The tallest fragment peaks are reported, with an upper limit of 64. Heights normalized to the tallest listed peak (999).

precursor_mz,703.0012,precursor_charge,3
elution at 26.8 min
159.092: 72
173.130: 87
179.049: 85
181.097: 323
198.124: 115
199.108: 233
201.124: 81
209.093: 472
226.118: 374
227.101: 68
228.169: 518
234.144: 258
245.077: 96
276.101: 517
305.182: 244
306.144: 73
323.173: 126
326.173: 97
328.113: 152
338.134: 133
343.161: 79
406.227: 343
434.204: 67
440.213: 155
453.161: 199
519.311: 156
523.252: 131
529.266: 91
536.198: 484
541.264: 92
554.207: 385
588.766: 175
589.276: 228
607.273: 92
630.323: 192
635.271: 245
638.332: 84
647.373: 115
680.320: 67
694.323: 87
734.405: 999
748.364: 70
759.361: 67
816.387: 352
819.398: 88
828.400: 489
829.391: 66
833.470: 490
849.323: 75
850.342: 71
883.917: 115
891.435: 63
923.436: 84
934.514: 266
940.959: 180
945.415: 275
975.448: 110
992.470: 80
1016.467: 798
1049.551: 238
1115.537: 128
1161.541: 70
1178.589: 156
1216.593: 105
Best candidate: EPPQPDLNTVAEGETSHASK - 99%
Mods: none | Elemental formula: C88H139N25O35 | Calculated mass: 2105.9865 Da | Precursor error: -2.3 ppm | Explained intensity: 39% | Protein: Trans-golgi network protein 2 (TGOLN2, A0A3Q2KP35) | Location: 242-261 | Order taken from the database: E1-P2, P3-Q4, P5-N8, S16-H17, S19-K20
Peak annotations:
199.11 → a2
209.09 → b2-H2O
227.10 → b2
234.14 → y2
305.18 → y3
306.14 → b3-H2O
323.17 → internal PPQ
326.17 → internal PDL
343.16 → internal DLN
434.20 → b4-H2O
440.21 → internal PDLN
529.27 → y5
541.26 → internal PDLNT
630.32 → y6
759.36 → y7
816.39 → y8
819.40 → y16-H2O^2
828.40 → y16^2
883.92 → y17-NH3^2
891.44 → b8
940.96 → y18^2
945.42 → y9
975.45 → b9-NH3
992.47 → b9
1016.47 → y10
1115.54 → y11
1216.59 → y12

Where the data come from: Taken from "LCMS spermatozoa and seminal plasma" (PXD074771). The sample originates from Equus caballus. Enzymatic digestion was performed using trypsin. Mass spectrometer: Q Exactive HF. Fragmentation method: HCD.